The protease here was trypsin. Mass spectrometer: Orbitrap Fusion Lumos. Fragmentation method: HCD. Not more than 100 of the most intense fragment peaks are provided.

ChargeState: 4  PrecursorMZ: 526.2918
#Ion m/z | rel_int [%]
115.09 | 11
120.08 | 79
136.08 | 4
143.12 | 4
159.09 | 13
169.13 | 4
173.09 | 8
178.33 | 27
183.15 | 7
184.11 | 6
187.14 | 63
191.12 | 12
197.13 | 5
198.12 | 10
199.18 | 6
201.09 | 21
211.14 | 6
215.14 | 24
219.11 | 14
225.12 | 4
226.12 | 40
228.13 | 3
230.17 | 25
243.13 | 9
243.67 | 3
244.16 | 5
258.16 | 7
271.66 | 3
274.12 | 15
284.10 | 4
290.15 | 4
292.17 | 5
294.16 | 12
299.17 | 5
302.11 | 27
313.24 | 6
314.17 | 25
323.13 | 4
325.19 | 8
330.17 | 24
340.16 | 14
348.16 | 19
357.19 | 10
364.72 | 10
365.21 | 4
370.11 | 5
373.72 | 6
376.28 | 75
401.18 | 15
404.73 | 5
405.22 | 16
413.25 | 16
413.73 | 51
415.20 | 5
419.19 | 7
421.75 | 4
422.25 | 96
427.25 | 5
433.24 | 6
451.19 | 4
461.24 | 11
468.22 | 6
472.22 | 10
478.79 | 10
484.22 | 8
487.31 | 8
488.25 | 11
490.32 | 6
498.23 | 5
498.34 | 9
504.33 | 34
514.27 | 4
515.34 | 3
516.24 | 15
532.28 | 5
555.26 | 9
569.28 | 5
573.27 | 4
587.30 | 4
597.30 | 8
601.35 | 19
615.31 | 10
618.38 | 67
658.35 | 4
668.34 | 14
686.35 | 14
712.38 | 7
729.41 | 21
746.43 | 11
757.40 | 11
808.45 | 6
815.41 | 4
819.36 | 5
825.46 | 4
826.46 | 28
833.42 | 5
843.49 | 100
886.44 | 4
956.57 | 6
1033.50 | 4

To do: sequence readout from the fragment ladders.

Precursor (4+) at m/z 526.2918: neutral mass 2101.138 Da.

From a start of water plus a proton (19.018), the y ions read from the C-terminal end:
y1 376.28: +357.26 = K(+229.16)
y2 504.33: +128.05 = Q
y3 618.38: +114.05 = N
y4 746.43: +128.05 = Q
y5 843.49: +97.06 = P
y6 956.57: +113.08 = L/I
From the last y ion up to MH+: 1145.58 = residues left unassigned

b series, read from the N-terminus, starting from a proton (1.007):
b2 215.14: +214.13 = a gap, perhaps L/I + T
b3 330.17: +115.03 = D
b4 516.24: +186.07 = W
b5 615.31: +99.07 = V
b6 686.35: +71.04 = A
b7 833.42: +147.07 = F
b9 1033.50: +200.08 = a gap, perhaps A + E

Given the precursor mass, the b ion at 1033.50 and the y ion at 956.57 break bonds that are 113.08 apart: L/I

Partial sequence: {214.13}DWVAF{200.08}LLPQNQK[TMT6plex]. Each L may be isoleucine.

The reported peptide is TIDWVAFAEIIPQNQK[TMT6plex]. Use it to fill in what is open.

TI weighs 214.132, for the gap of 214.13.
AE weighs 200.080, for the gap of 200.08.
Whole peptide: calculated 2101.141 Da, measured 2101.138.

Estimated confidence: 0.99
Annotation:
imm F	120.08
imm W	159.09
AE-CO internal	173.09
IP-CO internal	183.15
a2	187.14
AF-CO internal	191.12
b2-H2O	197.13
PQ-CO internal	198.12
AE internal	201.09
IP internal	211.14
b2	215.14
AF internal	219.11
EI-H2O internal	225.12
PQ internal	226.12
tag ion	230.17
EI internal	243.13
y2-NH3 2+	244.16
DW-CO internal	274.12
AFA internal	290.15
DW internal	302.11
AEI internal	314.17
b3	330.17
PQN internal	340.16
FAE internal	348.16
WVA internal	357.19
y4-NH3 2+	365.21
y4 2+	373.72
y1	376.28
DWV internal	401.18
y5-NH3 2+	413.73
IDW internal	415.20
AFAE internal	419.19
y5 2+	422.25
AEII internal	427.25
FAEI internal	461.24
PQNQ internal	468.22
DWVA internal	472.22
y6 2+	478.79
y2-NH3	487.31
a4	488.25
b4-H2O	498.23
y2	504.33
IDWV internal	514.27
b4	516.24
b5-H2O	597.30
y3-NH3	601.35
b5	615.31
y3	618.38
a6	658.35
b6-H2O	668.34
b6	686.35
y4-NH3	729.41
y4	746.43
b7-H2O	815.41
y5-NH3	826.46
b7	833.42
y5	843.49
b8-H2O	886.44
y6	956.57
b9	1033.50